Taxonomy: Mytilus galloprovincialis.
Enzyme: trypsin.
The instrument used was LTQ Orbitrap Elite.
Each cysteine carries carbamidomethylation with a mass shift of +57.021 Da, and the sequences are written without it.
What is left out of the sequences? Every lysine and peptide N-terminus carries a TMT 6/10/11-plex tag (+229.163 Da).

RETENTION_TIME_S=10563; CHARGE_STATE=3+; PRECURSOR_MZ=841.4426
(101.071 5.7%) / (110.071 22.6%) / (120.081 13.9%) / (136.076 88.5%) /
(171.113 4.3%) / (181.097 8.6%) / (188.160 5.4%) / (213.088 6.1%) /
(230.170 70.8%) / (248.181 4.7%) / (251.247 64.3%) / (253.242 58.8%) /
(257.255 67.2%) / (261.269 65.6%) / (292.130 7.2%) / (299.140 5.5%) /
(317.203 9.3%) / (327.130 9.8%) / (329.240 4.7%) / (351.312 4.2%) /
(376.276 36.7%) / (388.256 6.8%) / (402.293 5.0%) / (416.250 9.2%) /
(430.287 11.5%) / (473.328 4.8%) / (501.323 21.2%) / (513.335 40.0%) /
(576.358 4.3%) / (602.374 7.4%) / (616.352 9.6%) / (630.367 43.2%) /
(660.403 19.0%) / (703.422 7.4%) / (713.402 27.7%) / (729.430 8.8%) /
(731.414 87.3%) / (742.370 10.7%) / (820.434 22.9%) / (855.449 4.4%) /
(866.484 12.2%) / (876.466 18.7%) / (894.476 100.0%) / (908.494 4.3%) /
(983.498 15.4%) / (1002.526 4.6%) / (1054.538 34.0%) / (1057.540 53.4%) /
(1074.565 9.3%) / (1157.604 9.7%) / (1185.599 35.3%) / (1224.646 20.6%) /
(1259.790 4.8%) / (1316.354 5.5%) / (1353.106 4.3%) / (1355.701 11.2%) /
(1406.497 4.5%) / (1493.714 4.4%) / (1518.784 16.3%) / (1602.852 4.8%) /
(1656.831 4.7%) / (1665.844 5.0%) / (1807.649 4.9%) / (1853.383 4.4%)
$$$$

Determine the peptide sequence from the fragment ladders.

Charge 3+ and m/z 841.4426 put the neutral mass of the precursor at 2521.306 Da.

y-ion ladder, read starting at the C-terminus, from H2O plus a proton (19.018):
y1 376.276: +357.258 = K(+229.16)
y2 513.335: +137.059 = H
y3 660.403: +147.068 = F
y4 820.434: +160.031 = C(+57.02)
y5 983.498: +163.064 = Y
y6 1054.538: +71.040 = A
y8 1224.646: +170.108 = a gap (could be A + V, or G + L/I, in either order)
The gap from the last y ion to the whole peptide (MH+) is 1297.67, which corresponds to a gap of unknown composition

b series read N-terminus first; origin at a proton (1.007):
b1 317.203: +316.196 = S with the terminal +229.16
b2 430.287: +113.084 = L/I
b3 501.323: +71.036 = A
b4 630.367: +129.044 = E
b5 731.414: +101.047 = T
b6 894.476: +163.062 = Y
b7 1057.540: +163.064 = Y
b8 1185.599: +128.059 = Q
b10 1355.701: +170.102 = a gap (could be A + V, or G + L/I, in either order)

Between the cleavages of b 1185.599 and y 1224.646, by the precursor mass: 113.08 = L/I
Between the cleavages of b 1355.701 and y 1224.646, by the precursor mass: 57.03 = G
Between the cleavages of b 1355.701 and y 1054.538, by the precursor mass: 113.08 = L/I

matched_peptide = SLAETYYQLGLAYCFHK; calculated_mass = 2521.308 Da. The masses do not tell L from I, so that choice is not read from the ladders.

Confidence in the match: high
Interpreted peaks: y1 (376.276) | y2 (513.335) | y3 (660.403) | y4 (820.434) | y5 (983.498) | y6 (1054.538) | y8 (1224.646) | b1 (317.203) | b2 (430.287) | b3 (501.323) | b4 (630.367) | b5 (731.414) | b6 (894.476) | b7 (1057.540) | b8 (1185.599) | b10 (1355.701) | b5-H2O (713.402) | b6-H2O (876.466) | a2 (402.293) | a3 (473.328) | a4 (602.374) | a5 (703.422) | a6 (866.484) | a8 (1157.604) | internal LG (171.113) | internal YQ (292.130) | immonium Q (101.071) | immonium H (110.071) | immonium F (120.081) | immonium Y (136.076) | cleaved tag (230.170)